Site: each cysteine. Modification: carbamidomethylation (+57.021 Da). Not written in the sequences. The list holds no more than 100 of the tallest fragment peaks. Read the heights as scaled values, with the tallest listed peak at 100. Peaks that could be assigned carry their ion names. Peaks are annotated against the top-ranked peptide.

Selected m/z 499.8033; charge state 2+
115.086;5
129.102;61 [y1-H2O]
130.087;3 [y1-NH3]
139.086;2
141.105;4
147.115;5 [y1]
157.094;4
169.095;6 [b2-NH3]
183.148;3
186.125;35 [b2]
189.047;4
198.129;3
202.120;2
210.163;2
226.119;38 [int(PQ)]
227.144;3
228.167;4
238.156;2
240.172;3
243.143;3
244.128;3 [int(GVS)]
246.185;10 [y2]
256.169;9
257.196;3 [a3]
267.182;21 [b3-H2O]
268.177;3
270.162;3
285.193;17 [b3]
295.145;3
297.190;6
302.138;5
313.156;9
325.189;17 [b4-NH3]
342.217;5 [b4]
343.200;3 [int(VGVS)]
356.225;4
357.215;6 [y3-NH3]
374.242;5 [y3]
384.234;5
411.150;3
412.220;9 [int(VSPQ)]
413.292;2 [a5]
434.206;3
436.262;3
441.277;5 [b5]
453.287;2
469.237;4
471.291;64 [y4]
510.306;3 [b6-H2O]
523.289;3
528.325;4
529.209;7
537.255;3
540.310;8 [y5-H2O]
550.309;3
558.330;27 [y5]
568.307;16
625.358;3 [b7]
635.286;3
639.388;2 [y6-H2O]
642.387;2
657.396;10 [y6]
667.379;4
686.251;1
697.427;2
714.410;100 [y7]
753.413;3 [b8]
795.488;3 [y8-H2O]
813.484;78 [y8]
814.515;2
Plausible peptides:
1. GKVGVSPQVK	0.99
PTMs: none | Chemical formula: C44H79N13O13 | Calculated monoisotopic mass: 997.5920 Da | Cleavages seen: 8 of 9 | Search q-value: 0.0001 | Measured neutral mass: 997.592 Da

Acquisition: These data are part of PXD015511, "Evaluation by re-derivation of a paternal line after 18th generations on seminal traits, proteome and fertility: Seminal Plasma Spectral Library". This one is from Oryctolagus cuniculus. Experimental condition: strain: paternal line R; material: seminal plasma; extract: 1D SDS-PAGE gel slices, in-gel trypsin digest. Proteins were subjected to digestion with trypsin. Instrument: TripleTOF 5600.